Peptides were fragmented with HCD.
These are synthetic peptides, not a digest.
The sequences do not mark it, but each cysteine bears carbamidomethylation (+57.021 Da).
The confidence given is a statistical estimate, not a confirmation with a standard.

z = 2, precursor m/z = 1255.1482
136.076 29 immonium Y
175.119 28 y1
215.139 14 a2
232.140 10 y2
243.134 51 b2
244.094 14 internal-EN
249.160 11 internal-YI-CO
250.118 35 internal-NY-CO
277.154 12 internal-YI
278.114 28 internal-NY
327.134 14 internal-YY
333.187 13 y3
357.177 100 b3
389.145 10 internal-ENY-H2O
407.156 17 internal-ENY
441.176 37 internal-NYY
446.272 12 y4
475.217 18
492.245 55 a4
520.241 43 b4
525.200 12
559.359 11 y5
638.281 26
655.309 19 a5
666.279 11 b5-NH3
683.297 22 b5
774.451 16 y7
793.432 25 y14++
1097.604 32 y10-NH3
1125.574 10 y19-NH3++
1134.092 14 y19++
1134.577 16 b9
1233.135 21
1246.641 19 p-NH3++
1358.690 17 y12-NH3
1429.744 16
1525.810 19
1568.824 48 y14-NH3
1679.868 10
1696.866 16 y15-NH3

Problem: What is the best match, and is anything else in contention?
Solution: {"LENYYIQPICTPSRSQLLTGR": "99%"}

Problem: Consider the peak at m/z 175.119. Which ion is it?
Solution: Peak m/z 175.119 -> y1: the last residue (R), charge 1+.